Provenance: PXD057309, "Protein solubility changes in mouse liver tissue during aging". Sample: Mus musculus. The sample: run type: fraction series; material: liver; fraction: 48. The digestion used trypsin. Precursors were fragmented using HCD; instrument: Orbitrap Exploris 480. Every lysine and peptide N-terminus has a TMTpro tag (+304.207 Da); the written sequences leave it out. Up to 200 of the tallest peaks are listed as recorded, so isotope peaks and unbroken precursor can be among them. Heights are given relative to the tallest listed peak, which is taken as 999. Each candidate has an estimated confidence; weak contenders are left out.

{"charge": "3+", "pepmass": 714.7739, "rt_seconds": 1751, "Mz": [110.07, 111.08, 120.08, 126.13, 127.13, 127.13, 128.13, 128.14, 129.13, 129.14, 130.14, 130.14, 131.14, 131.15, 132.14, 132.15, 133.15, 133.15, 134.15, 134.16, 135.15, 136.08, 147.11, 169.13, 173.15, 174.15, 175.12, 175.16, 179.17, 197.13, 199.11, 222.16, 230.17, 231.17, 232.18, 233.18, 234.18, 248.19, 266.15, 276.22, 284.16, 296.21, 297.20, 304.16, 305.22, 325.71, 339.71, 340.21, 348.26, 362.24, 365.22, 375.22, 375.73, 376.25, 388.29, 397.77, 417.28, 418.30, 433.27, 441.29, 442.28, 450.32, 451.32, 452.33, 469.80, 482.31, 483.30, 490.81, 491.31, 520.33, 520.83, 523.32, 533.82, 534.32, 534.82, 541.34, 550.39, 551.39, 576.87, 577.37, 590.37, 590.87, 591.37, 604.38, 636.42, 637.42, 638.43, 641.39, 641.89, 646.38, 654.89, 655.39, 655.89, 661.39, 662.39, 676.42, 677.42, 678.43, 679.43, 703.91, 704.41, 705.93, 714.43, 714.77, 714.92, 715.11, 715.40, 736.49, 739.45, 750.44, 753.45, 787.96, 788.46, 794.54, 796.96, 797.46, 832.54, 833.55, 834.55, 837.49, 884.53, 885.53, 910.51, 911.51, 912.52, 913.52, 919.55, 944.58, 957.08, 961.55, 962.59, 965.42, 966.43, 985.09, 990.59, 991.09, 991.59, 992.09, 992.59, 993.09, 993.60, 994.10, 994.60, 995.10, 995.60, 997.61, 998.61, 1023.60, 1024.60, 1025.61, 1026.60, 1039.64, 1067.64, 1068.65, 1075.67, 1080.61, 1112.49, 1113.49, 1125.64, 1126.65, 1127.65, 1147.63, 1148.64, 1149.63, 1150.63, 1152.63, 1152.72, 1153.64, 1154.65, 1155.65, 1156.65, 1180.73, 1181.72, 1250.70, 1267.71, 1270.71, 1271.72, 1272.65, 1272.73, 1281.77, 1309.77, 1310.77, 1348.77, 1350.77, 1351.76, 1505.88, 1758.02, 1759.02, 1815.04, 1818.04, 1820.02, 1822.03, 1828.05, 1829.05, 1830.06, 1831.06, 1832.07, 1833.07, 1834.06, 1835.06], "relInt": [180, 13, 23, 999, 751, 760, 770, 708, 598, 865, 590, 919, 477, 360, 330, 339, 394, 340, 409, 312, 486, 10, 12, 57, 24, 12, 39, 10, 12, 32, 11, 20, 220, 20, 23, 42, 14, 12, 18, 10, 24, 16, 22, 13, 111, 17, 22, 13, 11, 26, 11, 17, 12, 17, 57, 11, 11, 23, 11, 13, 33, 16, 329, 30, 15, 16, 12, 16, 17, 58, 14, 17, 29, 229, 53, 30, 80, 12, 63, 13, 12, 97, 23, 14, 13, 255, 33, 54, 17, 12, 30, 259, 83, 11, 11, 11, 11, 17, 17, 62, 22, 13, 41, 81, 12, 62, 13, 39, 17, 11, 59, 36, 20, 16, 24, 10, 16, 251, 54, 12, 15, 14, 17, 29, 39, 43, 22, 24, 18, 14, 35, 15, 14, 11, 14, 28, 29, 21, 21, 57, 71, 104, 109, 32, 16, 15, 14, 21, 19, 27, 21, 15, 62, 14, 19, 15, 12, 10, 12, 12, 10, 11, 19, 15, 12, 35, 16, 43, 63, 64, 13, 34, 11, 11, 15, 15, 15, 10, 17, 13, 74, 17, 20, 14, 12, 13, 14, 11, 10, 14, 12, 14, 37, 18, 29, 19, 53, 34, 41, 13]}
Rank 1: GKSGEIEPVSVK
Estimated probability: 0.99
PTMs: only the fixed ones; Precursor error: +5.7 ppm; Bond coverage: 11 of 11; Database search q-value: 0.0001; Observed mass: 2141.300 Da; Order not shown by the fragments: none
Explained peaks:
451.32 → y1
550.39 → y2
637.42 → y3
736.49 → y4
833.55 → y5
417.28 → y5 2+
962.59 → y6
1075.67 → y7
1348.77 → y10
362.24 → b1
794.54 → b2
397.77 → b2 2+
441.29 → b3 2+
469.80 → b4 2+
1067.64 → b5
534.32 → b5 2+
1180.73 → b6
590.87 → b6 2+
1309.77 → b7
655.39 → b7 2+
703.91 → b8 2+
1505.88 → b9
753.45 → b9 2+
796.96 → b10 2+
944.58 → y6-H2O
646.38 → b7-H2O 2+
787.96 → b10-H2O 2+
837.49 → b11-H2O 2+
1039.64 → a5
1152.72 → a6
1281.77 → a7
714.77 → prec 3+
169.13 → internal PV-CO
197.13 → internal PV
266.15 → internal PVS-H2O
284.16 → internal PVS
577.37 → internal KSG
305.22 → cleaved tag
126.13 → reporter ion
127.13 → reporter ion
127.13 → reporter ion
128.13 → reporter ion
128.14 → reporter ion
129.13 → reporter ion
129.14 → reporter ion
130.14 → reporter ion
130.14 → reporter ion
131.14 → reporter ion
131.15 → reporter ion
132.14 → reporter ion
132.15 → reporter ion
133.15 → reporter ion
133.15 → reporter ion
134.15 → reporter ion
134.16 → reporter ion
135.15 → reporter ion
452.33 → y1 13C
534.82 → b5 2+ 13C
551.39 → y2 13C
591.37 → b6 2+ 13C
638.43 → y3 13C
655.89 → b7 2+ 13C
704.41 → b8 2+ 13C
715.11 → prec 3+ 13C
788.46 → b10-H2O 2+ 13C
797.46 → b10 2+ 13C
834.55 → y5 13C
1068.65 → b5 13C
1181.72 → b6 13C
1310.77 → b7 13C